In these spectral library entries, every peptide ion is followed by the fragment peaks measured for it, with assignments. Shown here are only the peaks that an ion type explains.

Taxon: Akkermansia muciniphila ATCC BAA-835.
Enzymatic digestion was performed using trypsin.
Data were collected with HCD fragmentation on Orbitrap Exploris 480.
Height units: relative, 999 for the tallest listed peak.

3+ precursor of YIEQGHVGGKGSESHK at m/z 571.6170
BEGIN PEAKS
110.07 50 Imm-H,
129.10 109 y1-H2O,
136.08 712 Imm-Y,
147.11 62 y1,
195.09 53 GH internal,
249.16 961 a2,
277.15 164 b2,
284.17 59 y2,
371.20 72 y3,
406.19 71 b3,
443.72 57 y9²⁺,
452.19 83 EQGH internal,
493.26 44 y10²⁺,
517.26 57 y15³⁺,
561.79 129 y11²⁺,
581.29 55 y12-H2O²⁺,
590.29 197 y12²⁺,
644.30 110 y6,
645.32 103 y13-H2O²⁺,
645.81 247 y13-NH3²⁺,
654.33 171 y13²⁺,
709.84 506 y14-H2O²⁺,
718.85 999 y14²⁺,
766.88 36 y15-NH3²⁺,
775.39 288 y15²⁺,
829.42 39 y8,
868.42 41 y9-H2O,
886.44 285 y9,
967.51 40 y10-H2O,
985.51 149 y10,
1179.59 50 y12
END PEAKS
Match confidence: 99%

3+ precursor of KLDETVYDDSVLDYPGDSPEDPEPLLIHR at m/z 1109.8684
BEGIN PEAKS
136.08 393 Imm-Y,
175.12 184 y1,
199.11 90 PE-CO internal,
227.10 136 PE internal,
270.11 142 PGD internal,
312.18 255 y2,
342.13 151 PED internal,
357.14 239 PGDS internal,
374.75 141 y6²⁺,
425.26 195 y3,
429.16 68 DSPE internal,
487.79 281 y8²⁺,
538.35 113 y4,
587.30 57 b5,
658.36 263 y11²⁺,
668.36 66 b6-H2O,
686.37 229 b6,
701.87 157 y12²⁺,
702.37 168 y12²⁺ 13C,
748.48 499 y6,
827.92 87 y15-NH3²⁺,
836.42 600 y15²⁺,
836.92 804 y15²⁺ 13C,
849.44 119 b7,
917.96 195 y16²⁺,
918.46 344 y16²⁺ 13C,
964.47 104 b8,
974.58 999 y8,
1079.49 94 b9,
1089.61 125 y9,
1148.52 91 b10-H2O,
1166.52 132 b10,
1247.58 72 b11-H2O,
1265.59 179 b11,
1315.70 278 y11,
1378.68 83 b12,
1402.74 113 y12,
1403.73 128 y12 13C,
1493.70 223 b13,
1494.70 252 b13 13C,
1656.78 138 b14,
1671.84 164 y15,
1672.84 187 y15 13C
END PEAKS
Match confidence: 99%